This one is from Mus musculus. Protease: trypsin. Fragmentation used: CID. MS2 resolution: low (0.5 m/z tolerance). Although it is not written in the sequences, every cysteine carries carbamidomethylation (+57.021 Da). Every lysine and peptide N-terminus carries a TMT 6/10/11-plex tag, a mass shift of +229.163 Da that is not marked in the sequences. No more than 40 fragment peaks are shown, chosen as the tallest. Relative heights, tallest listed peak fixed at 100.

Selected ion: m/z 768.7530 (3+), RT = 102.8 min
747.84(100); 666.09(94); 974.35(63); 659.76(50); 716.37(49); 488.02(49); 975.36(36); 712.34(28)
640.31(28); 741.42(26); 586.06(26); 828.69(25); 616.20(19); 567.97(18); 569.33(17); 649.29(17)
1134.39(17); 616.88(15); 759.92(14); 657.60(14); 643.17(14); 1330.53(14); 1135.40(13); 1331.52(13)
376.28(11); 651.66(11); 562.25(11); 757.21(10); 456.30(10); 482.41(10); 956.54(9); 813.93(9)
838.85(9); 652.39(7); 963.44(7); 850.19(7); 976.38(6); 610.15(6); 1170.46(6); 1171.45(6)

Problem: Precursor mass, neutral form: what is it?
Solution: 2303.237 Da [(m/z − 1.00728) × 3].

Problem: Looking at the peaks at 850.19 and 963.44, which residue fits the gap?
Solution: Observed difference: 113.25. Matching residue: leucine or isoleucine (L/I). Residue mass: 113.08.

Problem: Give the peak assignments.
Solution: 376.28: y1, 482.41: b6(2+), 488.02: y6(2+), 562.25: y2, 567.97: b8(2+), 586.06: y8(2+), 616.20: b9(2+), 643.17: y9(2+), 649.29: y3, 666.09: b10(2+), 850.19: b5, 963.44: b6, 974.35: y6, 975.36: y6 M+1, 1134.39: b8, 1135.40: b8 M+1, 1170.46: y8, 1330.53: b10, 1331.52: b10 M+1

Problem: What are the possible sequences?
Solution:
1) LECFALGNPVPDISWK 99%

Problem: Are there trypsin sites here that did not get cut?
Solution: Zero missed sites.

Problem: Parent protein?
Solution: Contactin-6 (Cntn6, Q9JMB8), residues 247 to 262.